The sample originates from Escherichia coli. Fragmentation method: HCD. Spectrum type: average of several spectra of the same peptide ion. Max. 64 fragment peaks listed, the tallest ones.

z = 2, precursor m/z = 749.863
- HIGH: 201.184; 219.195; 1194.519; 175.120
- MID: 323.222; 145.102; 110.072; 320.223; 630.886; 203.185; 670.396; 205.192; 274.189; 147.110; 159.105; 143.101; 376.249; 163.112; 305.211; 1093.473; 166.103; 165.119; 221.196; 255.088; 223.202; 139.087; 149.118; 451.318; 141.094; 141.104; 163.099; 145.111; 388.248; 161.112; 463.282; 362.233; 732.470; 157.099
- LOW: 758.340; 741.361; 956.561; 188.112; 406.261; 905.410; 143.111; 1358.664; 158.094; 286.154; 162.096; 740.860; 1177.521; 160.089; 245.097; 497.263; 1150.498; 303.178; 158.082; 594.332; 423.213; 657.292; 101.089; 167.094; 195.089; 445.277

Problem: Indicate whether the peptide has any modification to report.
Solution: Yes, the peptide has an iTRAQ 8-plex tag on the N-terminus and carbamidomethylation on C6.

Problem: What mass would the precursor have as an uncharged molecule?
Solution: From (m/z − 1.00728) × 2 we get 1497.711 Da.

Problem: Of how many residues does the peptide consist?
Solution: It has 10 residues.

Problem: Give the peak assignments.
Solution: 110.072 [immonium H]; 158.094 [y1-NH3]; 175.120 [y1]; 286.154 [y2-NH3]; 303.178 [y2]; 305.211 [tag ion]; 406.261 [b1]; 423.213 [y3-NH3]; 445.277 [b2-H2O]; 463.282 [b2]; 497.263 [y4]; 594.332 [b3]; 657.292 [y5]; 740.860 [prec-H2O^2+]; 741.361 [prec-NH3^2+]; 758.340 [y6]; 905.410 [y7]; 1093.473 [y9]

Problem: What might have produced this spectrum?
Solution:
* [iTRAQ8plex]-TGMFTC[Carbamidomethyl]GHQR (prob. 0.99)

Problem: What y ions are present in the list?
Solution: y1, y2, y4, y5, y6, y7 and y9.

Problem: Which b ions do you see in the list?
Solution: b1, b2 and b3.